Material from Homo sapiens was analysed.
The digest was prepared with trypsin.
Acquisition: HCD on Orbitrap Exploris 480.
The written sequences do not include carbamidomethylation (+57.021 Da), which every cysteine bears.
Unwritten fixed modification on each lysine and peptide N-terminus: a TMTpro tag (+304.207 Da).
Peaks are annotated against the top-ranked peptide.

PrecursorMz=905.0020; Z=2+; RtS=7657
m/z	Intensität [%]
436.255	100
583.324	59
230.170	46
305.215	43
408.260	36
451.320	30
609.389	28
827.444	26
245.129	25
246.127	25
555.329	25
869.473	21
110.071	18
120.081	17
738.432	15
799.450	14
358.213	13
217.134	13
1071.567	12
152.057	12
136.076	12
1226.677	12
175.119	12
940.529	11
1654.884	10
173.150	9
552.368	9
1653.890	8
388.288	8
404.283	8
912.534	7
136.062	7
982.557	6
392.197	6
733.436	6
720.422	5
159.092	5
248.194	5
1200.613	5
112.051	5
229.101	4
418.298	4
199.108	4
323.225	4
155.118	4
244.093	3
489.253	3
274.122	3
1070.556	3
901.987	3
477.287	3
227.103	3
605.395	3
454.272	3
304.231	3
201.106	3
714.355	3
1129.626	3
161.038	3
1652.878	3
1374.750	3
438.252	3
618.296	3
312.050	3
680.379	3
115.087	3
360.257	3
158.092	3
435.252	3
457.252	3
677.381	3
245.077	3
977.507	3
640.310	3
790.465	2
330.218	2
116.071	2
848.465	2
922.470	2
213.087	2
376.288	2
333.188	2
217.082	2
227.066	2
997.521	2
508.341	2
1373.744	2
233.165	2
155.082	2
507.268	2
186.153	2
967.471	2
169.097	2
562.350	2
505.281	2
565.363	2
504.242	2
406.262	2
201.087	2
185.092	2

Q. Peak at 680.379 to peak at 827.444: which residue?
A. A gap of 147.065 fits phenylalanine (F), residue mass 147.068.

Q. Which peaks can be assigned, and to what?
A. immonium F 120.08; internal FP-CO 217.13; internal FP 245.13; cleaved tag 305.22; internal PFI 358.21; internal FPF 392.20; a1 408.26; b1 436.26; y1 451.32; internal PFIM 489.25; internal FPFI 505.28; y2 552.37; a2 555.33; b2 583.32; y3 609.39; internal PFIME 618.30; b3 680.38; y4-H2O 720.42; y4 738.43; a4 799.45; b4 827.44; y5 869.47; a5 912.53; b5 940.53; y6 982.56; b6 1071.57; y7 1129.63; b7 1200.61; y8 1226.68; y9 1373.74; y9 M+1 1374.75

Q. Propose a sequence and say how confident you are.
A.
#1 MFPFIMEGTK, 0.99

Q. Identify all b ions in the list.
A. b1, b2, b3, b4, b5, b6 and b7.

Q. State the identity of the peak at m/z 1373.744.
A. m/z 1373.744 is labelled y9, which refers to the last 9 residues (FPFIMEGTK), charge 1+.